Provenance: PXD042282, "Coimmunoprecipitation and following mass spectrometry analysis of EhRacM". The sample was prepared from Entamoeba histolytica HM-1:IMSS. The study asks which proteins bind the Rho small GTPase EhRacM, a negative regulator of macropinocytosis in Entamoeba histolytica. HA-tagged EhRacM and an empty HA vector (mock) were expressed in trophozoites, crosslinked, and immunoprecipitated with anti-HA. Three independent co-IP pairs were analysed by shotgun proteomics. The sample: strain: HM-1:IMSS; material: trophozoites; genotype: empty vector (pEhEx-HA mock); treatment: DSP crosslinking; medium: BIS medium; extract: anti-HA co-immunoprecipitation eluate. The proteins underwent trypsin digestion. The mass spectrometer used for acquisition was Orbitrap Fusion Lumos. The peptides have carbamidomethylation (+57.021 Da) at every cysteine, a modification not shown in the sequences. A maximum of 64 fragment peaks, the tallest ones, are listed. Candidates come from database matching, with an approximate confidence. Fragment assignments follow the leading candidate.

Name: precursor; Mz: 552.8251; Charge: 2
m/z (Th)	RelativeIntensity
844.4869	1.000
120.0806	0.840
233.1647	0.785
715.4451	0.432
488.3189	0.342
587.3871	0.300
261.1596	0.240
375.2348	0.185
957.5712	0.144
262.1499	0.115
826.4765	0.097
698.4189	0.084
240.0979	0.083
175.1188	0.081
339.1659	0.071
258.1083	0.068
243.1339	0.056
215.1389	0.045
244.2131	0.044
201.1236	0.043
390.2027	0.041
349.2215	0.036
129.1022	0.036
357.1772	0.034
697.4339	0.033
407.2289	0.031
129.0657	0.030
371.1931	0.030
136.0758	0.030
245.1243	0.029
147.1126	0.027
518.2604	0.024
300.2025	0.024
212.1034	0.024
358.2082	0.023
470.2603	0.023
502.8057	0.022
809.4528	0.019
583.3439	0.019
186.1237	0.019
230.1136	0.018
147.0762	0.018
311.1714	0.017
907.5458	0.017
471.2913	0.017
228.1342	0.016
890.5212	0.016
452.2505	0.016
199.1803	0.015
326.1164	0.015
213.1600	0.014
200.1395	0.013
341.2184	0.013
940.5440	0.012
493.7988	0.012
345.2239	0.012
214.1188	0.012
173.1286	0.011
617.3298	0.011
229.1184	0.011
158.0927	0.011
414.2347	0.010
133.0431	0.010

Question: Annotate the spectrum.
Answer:
120.0806 Imm-F
158.0927 y1-NH3+
173.1286 internal LS-CO
175.1188 y1+
200.1395 internal QV-CO
201.1236 internal LS
213.1600 internal VL
215.1389 internal LE-CO
228.1342 internal QV
230.1136 internal EQ-CO
233.1647 a2+
240.0979 internal EQ-H2O
243.1339 internal LE
245.1243 y2-NH3+
258.1083 internal EQ
261.1596 b2+
262.1499 y2+
339.1659 internal EQV-H2O
341.2184 internal QVL
349.2215 y6-H2O++
357.1772 internal EQV
358.2082 y3-NH3+
371.1931 internal LEQ
375.2348 y3+
390.2027 b3+
414.2347 y7-NH3++
470.2603 internal LEQV
471.2913 y4-NH3+
488.3189 y4+
518.2604 b4+
587.3871 y5+
617.3298 b5+
697.4339 y6-H2O+
698.4189 y6-NH3+
715.4451 y6+
826.4765 b7-NH3+
844.4869 y7+
940.5440 y8-NH3+
957.5712 y8+

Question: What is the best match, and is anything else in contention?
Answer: FLEQVLLSR
P(correct): 99%

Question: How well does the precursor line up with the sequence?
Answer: The m/z calculates to 552.8242, so the error is +1.6 ppm.

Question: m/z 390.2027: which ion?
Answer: m/z 390.2027 is labelled b3+, which refers to the first 3 residues (FLE), charge 1+.